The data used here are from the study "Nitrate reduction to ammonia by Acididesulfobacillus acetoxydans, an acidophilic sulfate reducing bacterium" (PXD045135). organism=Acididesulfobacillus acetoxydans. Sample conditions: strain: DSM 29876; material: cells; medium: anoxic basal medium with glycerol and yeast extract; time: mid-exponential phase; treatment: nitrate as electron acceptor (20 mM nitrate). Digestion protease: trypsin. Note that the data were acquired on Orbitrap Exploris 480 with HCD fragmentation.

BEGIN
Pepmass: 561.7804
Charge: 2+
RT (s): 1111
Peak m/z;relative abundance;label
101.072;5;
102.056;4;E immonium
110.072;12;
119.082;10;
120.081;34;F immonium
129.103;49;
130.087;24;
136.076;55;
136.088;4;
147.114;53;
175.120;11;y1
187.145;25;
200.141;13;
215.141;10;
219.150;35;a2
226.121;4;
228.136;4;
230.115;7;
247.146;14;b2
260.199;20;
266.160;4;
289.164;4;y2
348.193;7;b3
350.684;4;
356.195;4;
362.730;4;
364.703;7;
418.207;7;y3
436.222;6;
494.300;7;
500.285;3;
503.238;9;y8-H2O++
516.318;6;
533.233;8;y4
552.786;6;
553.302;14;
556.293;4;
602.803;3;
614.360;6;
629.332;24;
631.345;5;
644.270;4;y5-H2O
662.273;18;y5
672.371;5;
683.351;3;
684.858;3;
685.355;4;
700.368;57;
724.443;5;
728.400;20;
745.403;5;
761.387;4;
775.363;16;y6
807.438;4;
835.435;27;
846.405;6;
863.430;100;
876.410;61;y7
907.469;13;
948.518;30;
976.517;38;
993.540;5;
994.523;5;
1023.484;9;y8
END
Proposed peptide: VFTLEDENR - almost certain
Modifications: none
Theoretical neutral mass: 1121.5353 Da
Matched intensity: 25%
Backbone bonds with an ion: 8 of 8
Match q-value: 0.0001
Taxon: Acididesulfobacillus acetoxydans
Measured neutral mass: 1121.546 Da
Probable second peptide in the scan: RETLEAYIK [z=2] - y1 = 147.114, y2 = 260.199, y4 = 494.300, b4 = 500.285, b5 = 629.332, b6 = 700.368, b7 = 863.430, b8 = 976.517